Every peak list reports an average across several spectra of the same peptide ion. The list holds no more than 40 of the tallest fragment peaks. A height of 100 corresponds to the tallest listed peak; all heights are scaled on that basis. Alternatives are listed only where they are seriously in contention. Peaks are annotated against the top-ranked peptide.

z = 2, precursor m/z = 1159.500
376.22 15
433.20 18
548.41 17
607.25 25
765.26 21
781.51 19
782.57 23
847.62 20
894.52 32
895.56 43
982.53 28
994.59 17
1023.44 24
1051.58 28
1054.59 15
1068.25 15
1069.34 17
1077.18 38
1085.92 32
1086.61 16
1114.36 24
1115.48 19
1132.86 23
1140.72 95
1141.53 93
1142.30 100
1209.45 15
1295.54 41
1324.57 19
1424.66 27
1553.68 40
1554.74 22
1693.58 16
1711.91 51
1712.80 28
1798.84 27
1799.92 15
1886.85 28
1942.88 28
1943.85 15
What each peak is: y3 376.22, y4 433.20, y6 607.25, y8 765.26, b5 847.62, y9 894.52, b6 994.59, y10 1023.44, y12 1209.45, b9 1295.54, y13 1324.57, b10 1424.66, b11 1553.68, b11 iso1 1554.74, b13 1711.91, b13 iso1 1712.80, b14 1798.84, b14 iso1 1799.92, b16 1942.88, b16 iso1 1943.85
Proposed sequence: [iTRAQ8plex]-GVEQEFDGEEEGTSSGPME (99%)
Molecular formula: C88[13C]7H144N23[15N]O41S
Explained intensity: 42%
Protein match: NifU-like protein 5, mitochondrial (NIFU5, Q9C8J2)
Taxon: Arabidopsis thaliana
Order taken from the database: G1-E5, G8-E9, G12-T13, P17-E19

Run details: Sample species: Arabidopsis thaliana. Peptide fragmentation: CID. Fragments were measured at unit resolution, so match them within 0.5 m/z.